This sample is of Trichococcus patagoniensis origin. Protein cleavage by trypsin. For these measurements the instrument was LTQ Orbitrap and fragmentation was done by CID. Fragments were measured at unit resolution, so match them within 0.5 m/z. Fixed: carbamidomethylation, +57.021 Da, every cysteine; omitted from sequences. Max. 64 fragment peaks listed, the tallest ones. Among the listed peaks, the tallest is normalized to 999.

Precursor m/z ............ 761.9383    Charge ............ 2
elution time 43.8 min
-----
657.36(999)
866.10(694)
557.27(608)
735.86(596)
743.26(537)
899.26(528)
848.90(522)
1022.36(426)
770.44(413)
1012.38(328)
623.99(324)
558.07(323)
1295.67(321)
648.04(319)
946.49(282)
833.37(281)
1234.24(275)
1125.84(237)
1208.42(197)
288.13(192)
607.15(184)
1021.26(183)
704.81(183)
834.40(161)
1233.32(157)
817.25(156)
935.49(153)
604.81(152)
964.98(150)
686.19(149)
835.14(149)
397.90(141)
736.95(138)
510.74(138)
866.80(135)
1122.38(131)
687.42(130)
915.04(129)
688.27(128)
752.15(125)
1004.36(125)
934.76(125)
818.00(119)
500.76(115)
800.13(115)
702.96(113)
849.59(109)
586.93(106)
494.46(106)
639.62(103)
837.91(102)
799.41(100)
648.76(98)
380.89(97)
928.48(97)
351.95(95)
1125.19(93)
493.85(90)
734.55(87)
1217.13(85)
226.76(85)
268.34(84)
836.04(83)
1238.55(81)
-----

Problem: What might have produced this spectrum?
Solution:
  NGLLLIELPQEQR (very high, 99%)

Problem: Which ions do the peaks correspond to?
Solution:
397.90: b4
607.15: b6-NH3
657.36: y5
704.81: y12++
770.44: y6
899.26: y7
946.49: b9-NH3
1012.38: y8
1238.55: y10

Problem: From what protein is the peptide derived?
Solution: 3-isopropylmalate dehydratase small subunit (leuD, A0A2T5IAV1), residues 114 to 126.

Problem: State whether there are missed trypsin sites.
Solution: Count: 0.